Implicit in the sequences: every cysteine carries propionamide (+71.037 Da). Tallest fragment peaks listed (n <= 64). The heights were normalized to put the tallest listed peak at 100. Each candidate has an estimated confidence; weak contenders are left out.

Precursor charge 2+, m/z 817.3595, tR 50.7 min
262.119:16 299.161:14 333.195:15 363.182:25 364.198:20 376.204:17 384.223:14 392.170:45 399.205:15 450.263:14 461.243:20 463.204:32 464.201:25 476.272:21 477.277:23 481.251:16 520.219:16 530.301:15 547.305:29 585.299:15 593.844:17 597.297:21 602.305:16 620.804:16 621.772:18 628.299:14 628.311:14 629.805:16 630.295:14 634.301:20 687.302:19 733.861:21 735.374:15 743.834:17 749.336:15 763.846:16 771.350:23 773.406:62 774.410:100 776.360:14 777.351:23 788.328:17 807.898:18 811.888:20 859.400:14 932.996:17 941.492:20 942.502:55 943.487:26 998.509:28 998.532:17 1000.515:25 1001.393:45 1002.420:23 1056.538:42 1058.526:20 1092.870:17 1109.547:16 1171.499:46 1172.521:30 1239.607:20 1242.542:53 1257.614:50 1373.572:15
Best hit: LM(ox)MAGIDDCYTSAR
Reliability: more likely than not, 75%
Not ruled out: LMM(ox)AGIDDCYTSAR (less likely, 20%)
Protein: Small ribosomal subunit protein uS5 (RPS2, P15880)
Protein positions: 214-227
Protein's organism: Homo sapiens
Precursor neutral mass: 1632.704 Da
Matched peaks for the first candidate:
392.170  b3
399.205  b4-CH4SO
463.204  b4
520.219  b5
597.297  y5
621.772  y11(2+)
687.302  y12(2+)
771.350  y6
1001.393  y8
1171.499  y10
1242.542  y11
1373.572  y12

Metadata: This one is from Homo sapiens. The sample: material: cerebral cortex; clinical group: Alzheimer disease; extract: sarkosyl-insoluble fraction. The enzyme used for digestion was trypsin. Spectra from timsTOF Pro.